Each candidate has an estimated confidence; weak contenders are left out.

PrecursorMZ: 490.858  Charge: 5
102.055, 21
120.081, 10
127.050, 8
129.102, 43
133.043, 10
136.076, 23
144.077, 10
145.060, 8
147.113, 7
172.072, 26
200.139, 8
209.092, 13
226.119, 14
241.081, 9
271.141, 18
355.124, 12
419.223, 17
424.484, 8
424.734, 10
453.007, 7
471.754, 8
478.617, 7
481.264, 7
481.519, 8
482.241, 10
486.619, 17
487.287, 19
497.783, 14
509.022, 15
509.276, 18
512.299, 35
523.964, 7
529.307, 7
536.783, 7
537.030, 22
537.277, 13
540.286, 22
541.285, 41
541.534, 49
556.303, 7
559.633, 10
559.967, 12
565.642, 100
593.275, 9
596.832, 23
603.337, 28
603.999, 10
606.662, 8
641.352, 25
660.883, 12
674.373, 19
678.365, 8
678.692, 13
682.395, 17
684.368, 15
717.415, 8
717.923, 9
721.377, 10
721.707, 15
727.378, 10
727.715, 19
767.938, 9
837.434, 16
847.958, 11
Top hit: NGVEENIC[Carbamidomethyl]TLKLHENIARPSR, 99%
Molecular formula: C102H172N34O34S | Monoisotopic mass: 2449.2496 Da | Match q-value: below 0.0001 | Precursor neutral mass: 2449.254 Da | Residues the ladder does not order: N1-G2, E14-R21
Peak identities:
102.055, 21 <E immonium>
120.081, 10 <?>
127.050, 8 <?>
129.102, 43 <?>
133.043, 10 <C(cam) immonium>
136.076, 23 <?>
144.077, 10 <a(2)>
145.060, 8 <?>
147.113, 7 <?>
172.072, 26 <b(2)>
200.139, 8 <?>
209.092, 13 <?>
226.119, 14 <?>
241.081, 9 <?>
271.141, 18 <b(3)>
355.124, 12 <?>
419.223, 17 <?>
424.484, 8 <?>
424.734, 10 <?>
453.007, 7 <?>
471.754, 8 <y(8)^2>
478.617, 7 <y(12)^3>
481.264, 7 <?>
481.519, 8 <?>
482.241, 10 <?>
486.619, 17 <?>
487.287, 19 <?>
497.783, 14 <?>
509.022, 15 <?>
509.276, 18 <?>
512.299, 35 <y(13)^3>
523.964, 7 <?>
529.307, 7 <?>
536.783, 7 <?>
537.030, 22 <?>
537.277, 13 <?>
540.286, 22 <y(9)^2>
541.285, 41 <?>
541.534, 49 <?>
556.303, 7 <?>
559.633, 10 <?>
559.967, 12 <?>
565.642, 100 <y(14)^3>
593.275, 9 <?>
596.832, 23 <y(10)^2>
603.337, 28 <y(15)^3>
603.999, 10 <?>
606.662, 8 <?>
641.352, 25 <y(16)^3>
660.883, 12 <y(11)^2>
674.373, 19 <?>
678.365, 8 <?>
678.692, 13 <?>
682.395, 17 <y(6)-17>
684.368, 15 <y(17)^3>
717.415, 8 <y(12)^2>
717.923, 9 <y(12)^2 13C>
721.377, 10 <?>
721.707, 15 <?>
727.378, 10 <y(18)^3>
727.715, 19 <y(18)^3 13C>
767.938, 9 <y(13)^2>
837.434, 16 <?>
847.958, 11 <y(14)^2>

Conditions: Sample conditions: material: tempeh; extract: SDS lysate, S-Trap tryptic peptides. Proteolytic enzyme: trypsin. Setup: Orbitrap Exploris 480, HCD.